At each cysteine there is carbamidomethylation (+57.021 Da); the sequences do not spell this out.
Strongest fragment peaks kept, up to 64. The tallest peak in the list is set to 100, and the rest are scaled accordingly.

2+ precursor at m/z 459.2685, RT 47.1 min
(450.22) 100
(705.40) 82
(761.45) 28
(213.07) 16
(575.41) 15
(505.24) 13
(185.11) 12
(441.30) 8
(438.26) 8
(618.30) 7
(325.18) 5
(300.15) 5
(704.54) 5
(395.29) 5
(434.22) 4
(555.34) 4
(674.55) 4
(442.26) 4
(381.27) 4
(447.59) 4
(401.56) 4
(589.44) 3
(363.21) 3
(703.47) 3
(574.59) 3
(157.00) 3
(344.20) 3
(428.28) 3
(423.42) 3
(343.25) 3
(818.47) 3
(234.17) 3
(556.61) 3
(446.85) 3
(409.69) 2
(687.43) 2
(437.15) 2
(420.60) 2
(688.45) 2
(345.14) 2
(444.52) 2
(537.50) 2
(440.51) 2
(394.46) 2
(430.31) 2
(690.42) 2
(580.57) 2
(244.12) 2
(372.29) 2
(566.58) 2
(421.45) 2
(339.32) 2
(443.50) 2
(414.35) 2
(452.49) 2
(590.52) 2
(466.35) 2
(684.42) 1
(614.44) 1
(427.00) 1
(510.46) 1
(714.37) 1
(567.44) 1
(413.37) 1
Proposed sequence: GVSVLVESK (99%)
Modifications: none
Molecular formula: C40H72N10O14
Precursor error: -0.5 ppm
Share of listed intensity explained: 42%
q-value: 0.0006
Order not shown by the fragments: G1-V2, L5-V6, S8-K9
Marked peaks:
(450.22) 100 "p-H2O 2+"
(705.40) 82 "none"
(761.45) 28 "y7"
(213.07) 16 "none"
(575.41) 15 "y5"
(505.24) 13 "none"
(185.11) 12 "none"
(441.30) 8 "none"
(438.26) 8 "b5-H2O"
(618.30) 7 "none"
(325.18) 5 "b4-H2O"
(300.15) 5 "none"
(704.54) 5 "none"
(395.29) 5 "none"
(434.22) 4 "none"
(555.34) 4 "b6"
(674.55) 4 "y6"
(442.26) 4 "none"
(381.27) 4 "y7 2+"
(447.59) 4 "none"
(401.56) 4 "none"
(589.44) 3 "none"
(363.21) 3 "y3"
(703.47) 3 "none"
(574.59) 3 "none"
(157.00) 3 "none"
(344.20) 3 "none"
(428.28) 3 "a5"
(423.42) 3 "none"
(343.25) 3 "b4"
(818.47) 3 "none"
(234.17) 3 "y2"
(556.61) 3 "none"
(446.85) 3 "none"
(409.69) 2 "none"
(687.43) 2 "none"
(437.15) 2 "none"
(420.60) 2 "none"
(688.45) 2 "none"
(345.14) 2 "none"
(444.52) 2 "none"
(537.50) 2 "none"
(440.51) 2 "none"
(394.46) 2 "none"
(430.31) 2 "none"
(690.42) 2 "none"
(580.57) 2 "none"
(244.12) 2 "none"
(372.29) 2 "none"
(566.58) 2 "none"
(421.45) 2 "none"
(339.32) 2 "none"
(443.50) 2 "none"
(414.35) 2 "none"
(452.49) 2 "none"
(590.52) 2 "none"
(466.35) 2 "none"
(684.42) 1 "b7"
(614.44) 1 "none"
(427.00) 1 "none"
(510.46) 1 "none"
(714.37) 1 "none"
(567.44) 1 "none"
(413.37) 1 "none"

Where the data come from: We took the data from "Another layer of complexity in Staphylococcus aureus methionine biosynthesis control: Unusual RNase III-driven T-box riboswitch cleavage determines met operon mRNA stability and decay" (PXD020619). Sample origin: Staphylococcus aureus subsp. aureus str. Newman. Protein cleavage by trypsin. The fragmentation method was CID. Fragment m/z values are accurate only to about 0.5.